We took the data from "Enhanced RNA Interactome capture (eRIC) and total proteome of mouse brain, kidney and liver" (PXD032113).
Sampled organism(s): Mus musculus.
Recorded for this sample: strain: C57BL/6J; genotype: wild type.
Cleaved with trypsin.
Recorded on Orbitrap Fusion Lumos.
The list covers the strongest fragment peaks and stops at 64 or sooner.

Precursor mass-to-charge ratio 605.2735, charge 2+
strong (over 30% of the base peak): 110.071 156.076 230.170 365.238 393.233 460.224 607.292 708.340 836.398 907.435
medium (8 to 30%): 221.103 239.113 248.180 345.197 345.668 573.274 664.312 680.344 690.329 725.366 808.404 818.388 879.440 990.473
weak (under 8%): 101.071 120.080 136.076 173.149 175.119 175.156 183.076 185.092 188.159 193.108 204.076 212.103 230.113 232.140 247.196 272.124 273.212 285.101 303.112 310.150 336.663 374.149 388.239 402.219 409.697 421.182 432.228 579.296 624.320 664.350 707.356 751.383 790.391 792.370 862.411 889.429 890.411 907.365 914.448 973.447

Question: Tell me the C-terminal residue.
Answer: Histidine (H)

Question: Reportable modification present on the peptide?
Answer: Yes, the peptide carries a TMT 6/10/11-plex tag on the N-terminus and oxidation on M7.

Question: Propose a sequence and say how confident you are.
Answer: {"[+229.1629]-DDFTQAM[+15.9949]H": "99%"}

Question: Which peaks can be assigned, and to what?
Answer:
  156.076 y1
  303.112 y2
  374.149 y3
  345.197 b1
  460.224 b2
  607.292 b3
  708.340 b4
  836.398 b5
  907.435 b6
  239.113 y2-CH4SO
  285.101 y2-H2O
  310.150 y3-CH4SO
  690.329 b4-H2O
  818.388 b5-H2O
  889.429 b6-H2O
  890.411 b6-NH3
  990.473 b7-CH4SO
  432.228 a2
  579.296 a3
  680.344 a4
  808.404 a5
  879.440 a6
  573.274 precursor-CH4SO^2+
  212.103 TQ-H2O internal
  230.113 TQ internal
  101.071 imm. Q
  110.071 imm. H
  120.080 imm. F
  230.170 whole tag